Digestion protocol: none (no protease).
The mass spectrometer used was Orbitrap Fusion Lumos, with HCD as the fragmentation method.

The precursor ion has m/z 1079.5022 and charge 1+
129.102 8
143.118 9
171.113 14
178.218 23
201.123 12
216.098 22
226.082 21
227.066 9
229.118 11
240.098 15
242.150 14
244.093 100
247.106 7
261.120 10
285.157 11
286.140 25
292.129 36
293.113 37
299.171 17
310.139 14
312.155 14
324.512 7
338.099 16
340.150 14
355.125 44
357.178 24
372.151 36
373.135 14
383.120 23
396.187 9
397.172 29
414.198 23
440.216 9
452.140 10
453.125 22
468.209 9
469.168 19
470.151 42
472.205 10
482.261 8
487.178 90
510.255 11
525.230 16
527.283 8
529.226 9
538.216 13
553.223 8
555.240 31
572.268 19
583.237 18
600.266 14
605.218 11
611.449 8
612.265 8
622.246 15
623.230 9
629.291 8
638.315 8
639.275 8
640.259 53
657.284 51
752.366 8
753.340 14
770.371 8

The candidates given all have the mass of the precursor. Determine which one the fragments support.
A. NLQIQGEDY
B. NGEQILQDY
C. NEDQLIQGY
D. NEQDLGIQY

Select D (NEQDLGIQY).

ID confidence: 0.99
Matched peaks: 310.14 -> y2, 244.09 -> b2, 372.15 -> b3, 487.18 -> b4, 600.27 -> b5, 657.28 -> b6, 770.37 -> b7, 292.13 -> y2-H2O, 469.17 -> b4-H2O, 470.15 -> b4-NH3, 583.24 -> b5-NH3, 639.28 -> b6-H2O, 640.26 -> b6-NH3, 753.34 -> b7-NH3, 216.10 -> a2, 572.27 -> a5, 629.29 -> a6, 286.14 -> int(DLG), 299.17 -> int(GIQ), 355.13 -> int(EQD-H2O), 357.18 -> int(QDL), 373.14 -> int(EQD), 414.20 -> int(QDLG)